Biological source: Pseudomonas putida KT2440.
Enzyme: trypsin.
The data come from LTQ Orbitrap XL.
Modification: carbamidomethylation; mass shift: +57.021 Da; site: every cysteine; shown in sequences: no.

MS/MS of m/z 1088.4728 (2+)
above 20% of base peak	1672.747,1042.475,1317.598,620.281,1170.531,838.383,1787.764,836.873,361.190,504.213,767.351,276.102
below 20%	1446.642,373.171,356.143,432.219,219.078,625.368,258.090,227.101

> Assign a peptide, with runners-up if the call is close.
MSGIDPEEFQGFAFGMGAER (confidence 99%)

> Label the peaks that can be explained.
ion	m/z
y15	1672.747
y10	1042.475
y12	1317.598
y6	620.281
y11	1170.531
y8	838.383
y16	1787.764
y15^2+	836.873
b5	504.213
y7	767.351
b3	276.102
y13	1446.642
internal SGID	373.171
internal PEE	356.143
y4	432.219
b2	219.078
b3-H2O	258.090
internal PE	227.101

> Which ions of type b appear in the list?
b2, b3 and b5.

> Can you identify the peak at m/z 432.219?
Ion: y4. m/z: 432.219. Corresponds to the last 4 residues (GAER), charge 1+.

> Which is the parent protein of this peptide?
Phenylalanine--tRNA ligase alpha subunit (pheS, Q88K23), residues 293 to 312.